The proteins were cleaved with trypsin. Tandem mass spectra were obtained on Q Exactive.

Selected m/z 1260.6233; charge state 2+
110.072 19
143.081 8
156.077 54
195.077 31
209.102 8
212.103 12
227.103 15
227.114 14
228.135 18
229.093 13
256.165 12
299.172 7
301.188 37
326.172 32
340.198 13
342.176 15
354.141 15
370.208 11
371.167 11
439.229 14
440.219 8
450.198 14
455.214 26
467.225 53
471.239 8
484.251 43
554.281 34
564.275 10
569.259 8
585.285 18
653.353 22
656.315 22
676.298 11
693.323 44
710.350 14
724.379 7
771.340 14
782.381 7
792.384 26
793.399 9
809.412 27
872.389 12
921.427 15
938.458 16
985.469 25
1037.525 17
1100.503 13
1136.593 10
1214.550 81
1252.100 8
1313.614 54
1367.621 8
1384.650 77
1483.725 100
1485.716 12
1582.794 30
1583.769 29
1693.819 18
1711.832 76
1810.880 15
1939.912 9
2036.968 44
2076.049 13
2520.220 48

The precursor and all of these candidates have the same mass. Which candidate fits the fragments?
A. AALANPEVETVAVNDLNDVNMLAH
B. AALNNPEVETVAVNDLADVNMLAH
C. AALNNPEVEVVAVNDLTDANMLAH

Answer: C

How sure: 99%
Fragment ions: y1 = 156.077; y2 = 227.114; y3 = 340.198; y4 = 471.239; y5 = 585.285; y6 = 656.315; y7 = 771.340; y8 = 872.389; y9 = 985.469; y10 = 1100.503; y11 = 1214.550; y12 = 1313.614; y13 = 1384.650; y14 = 1483.725; y15 = 1582.794; y16 = 1711.832; y17 = 1810.880; y19 = 2036.968; b2 = 143.081; b3 = 256.165; b4 = 370.208; b5 = 484.251; b7 = 710.350; b8 = 809.412; b9 = 938.458; b10 = 1037.525; b11 = 1136.593; y2-H2O = 209.102; y13-NH3 = 1367.621; y16-H2O = 1693.819; b5-NH3 = 467.225; b6-NH3 = 564.275; b7-NH3 = 693.323; b8-NH3 = 792.384; b9-NH3 = 921.427; precursor-NH3²⁺ = 1252.100; int NP = 212.103; int PE = 227.103; int LN = 228.135; int NN = 229.093; int ALN = 299.172; int PEV = 326.172; int LNN = 342.176; int LNNP = 439.229; int PEVE = 455.214; int PEVEV = 554.281; int PEVEVV = 653.353; Imm-H = 110.072